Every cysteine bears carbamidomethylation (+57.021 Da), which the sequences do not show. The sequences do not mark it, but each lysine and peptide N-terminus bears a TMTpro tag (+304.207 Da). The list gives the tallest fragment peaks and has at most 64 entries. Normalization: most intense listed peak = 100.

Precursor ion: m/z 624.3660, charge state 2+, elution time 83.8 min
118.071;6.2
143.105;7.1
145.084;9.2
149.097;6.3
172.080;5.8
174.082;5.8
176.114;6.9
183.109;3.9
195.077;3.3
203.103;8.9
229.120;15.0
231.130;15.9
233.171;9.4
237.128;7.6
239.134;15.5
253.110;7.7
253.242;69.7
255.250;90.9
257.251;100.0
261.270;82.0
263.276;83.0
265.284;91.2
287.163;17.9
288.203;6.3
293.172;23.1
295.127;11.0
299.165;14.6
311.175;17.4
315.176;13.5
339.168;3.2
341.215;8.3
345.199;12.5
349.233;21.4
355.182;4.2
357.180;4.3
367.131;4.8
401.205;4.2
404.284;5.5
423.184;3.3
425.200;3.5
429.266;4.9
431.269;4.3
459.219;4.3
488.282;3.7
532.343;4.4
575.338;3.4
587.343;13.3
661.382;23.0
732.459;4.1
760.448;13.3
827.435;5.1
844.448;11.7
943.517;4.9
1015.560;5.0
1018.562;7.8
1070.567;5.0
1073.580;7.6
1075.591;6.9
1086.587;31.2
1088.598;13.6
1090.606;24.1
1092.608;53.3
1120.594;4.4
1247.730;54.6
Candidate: VQEVAELR
Probability: 0.90
Formula: C48[13C]7H95N13[15N]2O17; Backbone bonds with an ion: 5 of 7; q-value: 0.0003; Precursor neutral mass: 1246.717 Da
Peak assignments: 288.203 = y(2), 488.282 = y(4), 587.343 = y(5), 844.448 = y(7), 404.284 = b(1), 532.343 = b(2), 661.382 = b(3), 760.448 = b(4), 827.435 = y(7)-NH3, 943.517 = b(6)-NH3, 732.459 = a(4), 1247.730 = precursor

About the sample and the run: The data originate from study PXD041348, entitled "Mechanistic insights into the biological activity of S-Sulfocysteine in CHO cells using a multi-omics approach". Organism(s): Cricetulus griseus. Sample details: run type: fraction series; strain: CHO-K1 GS; material: cells; extract: tryptic peptides, high pH reversed-phase fraction; fraction: fraction 1. The peptides result from digestion with trypsin. The spectra were recorded on timsTOF Pro.